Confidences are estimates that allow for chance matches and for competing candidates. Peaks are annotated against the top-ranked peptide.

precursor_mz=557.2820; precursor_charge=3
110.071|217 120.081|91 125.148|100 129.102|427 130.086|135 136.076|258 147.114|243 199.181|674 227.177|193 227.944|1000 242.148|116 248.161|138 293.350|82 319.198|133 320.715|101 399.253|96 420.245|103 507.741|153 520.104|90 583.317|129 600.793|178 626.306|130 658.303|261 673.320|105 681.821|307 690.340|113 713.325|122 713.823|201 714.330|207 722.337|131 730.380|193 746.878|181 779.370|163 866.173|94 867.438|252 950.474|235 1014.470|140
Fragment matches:
y1 +K 147.114
y2 +T 248.161
y3 +A 319.198
y4 +T 420.245
y5 +Y 583.317
y6 +F 730.380
y7 +H 867.438
y8 +M[+15.9949] 1014.470
y8++ 507.741
y10++ +SV 600.793
y11++ +D 658.303
y12++ +Q 722.337
b2 +IL 227.177
y1-H2O 129.102
y1-NH3 130.086
y8-CH4SO 950.474
y11-CH4SO++ 626.306
y12-CH4SO++ 690.340
y12-H2O++ 713.325
y12-NH3++ 713.823
a2 199.181
H immonium 110.071
F immonium 120.081
Y immonium 136.076
y12-NH3++ M+1 714.330
Peptide matches: {"ILQDSVM[+15.9949]HFYTATK": "99%"}
Theoretical neutral mass: 1668.8181 Da
Intensity explained: 68%
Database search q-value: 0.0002
Measured neutral mass: 1668.824 Da

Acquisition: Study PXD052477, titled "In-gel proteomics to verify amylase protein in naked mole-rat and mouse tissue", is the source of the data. Species listed for the study: Mus musculus and Heterocephalus glaber. Sample conditions: extract: in-gel tryptic digest. The proteins had been digested by trypsin. Acquired on Orbitrap Exploris 480 with HCD.